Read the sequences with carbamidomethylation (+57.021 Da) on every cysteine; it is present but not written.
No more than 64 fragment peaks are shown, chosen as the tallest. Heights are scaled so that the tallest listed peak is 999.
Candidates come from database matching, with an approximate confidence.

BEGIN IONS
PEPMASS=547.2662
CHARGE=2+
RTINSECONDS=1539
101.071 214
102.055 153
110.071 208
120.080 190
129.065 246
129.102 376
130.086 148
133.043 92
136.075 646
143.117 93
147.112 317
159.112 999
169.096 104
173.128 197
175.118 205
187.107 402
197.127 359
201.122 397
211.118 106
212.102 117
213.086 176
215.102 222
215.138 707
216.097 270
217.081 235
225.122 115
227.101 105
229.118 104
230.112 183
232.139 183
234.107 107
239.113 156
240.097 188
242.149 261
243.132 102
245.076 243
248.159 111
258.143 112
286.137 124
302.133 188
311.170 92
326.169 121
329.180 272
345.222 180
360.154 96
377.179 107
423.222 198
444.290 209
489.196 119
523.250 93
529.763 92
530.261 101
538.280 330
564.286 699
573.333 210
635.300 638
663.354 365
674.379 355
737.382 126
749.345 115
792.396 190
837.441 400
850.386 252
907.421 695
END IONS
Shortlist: {"SVDEVGGFQR": 0.99}
Formula: C46H72N14O17 | Calculated mass: 1092.5200 Da | Explained intensity: 29% | Bond coverage: 5 of 9 | Protein: Transcription factor A, mitochondrial-like (LOC116297038, A0A6P8I010) | Precursor neutral mass: 1092.518 Da | Cleavage: one end was not made by the enzyme | Order not fixed by the main ion series: S1-V2, G6-Q9
Annotation:
ion	m/z
imm Q	101.071
imm E	102.055
imm F	120.080
a2	159.112
b2-H2O	169.096
y1	175.118
b2	187.107
internal EVG	286.137
b3	302.133
y5	564.286
y6	663.354
y7	792.396
y8	907.421

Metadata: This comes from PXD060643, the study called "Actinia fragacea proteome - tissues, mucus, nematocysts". Taxonomy: Actinia fragacea. Sample details: extract: SDT buffer protein extract, trypsin digest. The sample was digested using trypsin. Fragmentation was carried out by HCD, with Q Exactive HF as the instrument.